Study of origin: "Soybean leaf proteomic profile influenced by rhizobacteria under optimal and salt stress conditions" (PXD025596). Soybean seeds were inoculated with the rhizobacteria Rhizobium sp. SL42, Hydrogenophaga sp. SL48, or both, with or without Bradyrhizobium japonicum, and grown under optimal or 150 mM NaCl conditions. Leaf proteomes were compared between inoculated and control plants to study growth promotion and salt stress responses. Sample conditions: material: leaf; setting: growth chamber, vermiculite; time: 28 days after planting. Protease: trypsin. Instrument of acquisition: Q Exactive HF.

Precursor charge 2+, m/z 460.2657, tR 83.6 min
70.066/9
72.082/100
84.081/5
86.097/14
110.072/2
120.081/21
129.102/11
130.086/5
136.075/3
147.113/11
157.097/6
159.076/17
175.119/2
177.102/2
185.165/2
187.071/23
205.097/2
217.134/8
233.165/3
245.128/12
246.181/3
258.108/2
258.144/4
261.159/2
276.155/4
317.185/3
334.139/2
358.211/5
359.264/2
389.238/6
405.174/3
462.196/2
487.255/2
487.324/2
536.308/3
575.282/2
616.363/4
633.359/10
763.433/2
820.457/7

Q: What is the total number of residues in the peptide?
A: Peptide length = 8 residues.

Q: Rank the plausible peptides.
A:
* VGFEQLVK - high, 99%

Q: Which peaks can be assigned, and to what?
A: Imm-V 72.082, Imm-K-NH3 84.081, Imm-L/I 86.097, Imm-F 120.081, a2 129.102, y1-NH3 130.086, y1 147.113, b2 157.097, int(GF-CO) 177.102, int(GF) 205.097, y2 246.181, int(EQ) 258.108, int(GFE) 334.139, y3 359.264, int(FEQ) 405.174, int(GFEQ) 462.196, y4 487.324, y5 616.363, y6 763.433, y7 820.457

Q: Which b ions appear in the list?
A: b2.

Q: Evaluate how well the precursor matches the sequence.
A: Theoretical m/z = 460.2660, thus error = -0.7 ppm.

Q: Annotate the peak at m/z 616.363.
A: mz=616.363; ion=y5; description=the last 5 residues (EQLVK), charge 1+

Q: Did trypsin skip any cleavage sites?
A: There are none.